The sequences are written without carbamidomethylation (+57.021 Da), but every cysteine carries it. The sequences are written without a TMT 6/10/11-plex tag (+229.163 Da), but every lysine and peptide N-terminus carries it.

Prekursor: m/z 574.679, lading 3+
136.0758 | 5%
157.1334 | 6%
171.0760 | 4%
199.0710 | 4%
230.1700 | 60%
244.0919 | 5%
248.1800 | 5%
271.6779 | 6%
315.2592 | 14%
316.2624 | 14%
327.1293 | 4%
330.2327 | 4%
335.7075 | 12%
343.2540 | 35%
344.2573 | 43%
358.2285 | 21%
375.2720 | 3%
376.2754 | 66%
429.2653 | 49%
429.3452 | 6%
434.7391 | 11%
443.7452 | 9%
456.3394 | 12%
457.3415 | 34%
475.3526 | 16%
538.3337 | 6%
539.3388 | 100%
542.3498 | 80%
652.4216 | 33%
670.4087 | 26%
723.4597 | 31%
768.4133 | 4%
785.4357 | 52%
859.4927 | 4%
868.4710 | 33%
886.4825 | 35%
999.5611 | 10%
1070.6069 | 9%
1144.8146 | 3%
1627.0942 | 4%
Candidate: QALQDTLALYK
Reliability: confident, 99%
Intensity explained: 71%
Observed mass: 1721.015 Da
Identified fragments:
136.0758 | 5% imm(Y)
157.1334 | 6% ?
171.0760 | 4% ?
199.0710 | 4% ?
230.1700 | 60% tag ion
244.0919 | 5% int. QD
248.1800 | 5% ?
271.6779 | 6% ?
315.2592 | 14% ?
316.2624 | 14% ?
327.1293 | 4% ?
330.2327 | 4% a1
335.7075 | 12% ?
343.2540 | 35% ?
344.2573 | 43% ?
358.2285 | 21% b1
375.2720 | 3% ?
376.2754 | 66% y1
429.2653 | 49% b2
429.3452 | 6% ?
434.7391 | 11% ?
443.7452 | 9% ?
456.3394 | 12% ?
457.3415 | 34% ?
475.3526 | 16% ?
538.3337 | 6% ?
539.3388 | 100% y2
542.3498 | 80% b3
652.4216 | 33% y3
670.4087 | 26% b4
723.4597 | 31% y4
768.4133 | 4% b5-NH3
785.4357 | 52% b5
859.4927 | 4% ?
868.4710 | 33% b6-H2O
886.4825 | 35% b6
999.5611 | 10% b7
1070.6069 | 9% b8
1144.8146 | 3% ?
1627.0942 | 4% ?

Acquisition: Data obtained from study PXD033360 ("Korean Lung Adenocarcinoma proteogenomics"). organism=Homo sapiens. The sample: material: lung tissue; clinical group: never-smoker lung adenocarcinoma without EGFR or ALK alteration; extract: tryptic peptides, high-pH reversed-phase fraction, global proteome; fraction: 12. Proteolytic enzyme: trypsin. Precursors were fragmented using HCD; instrument: Q Exactive.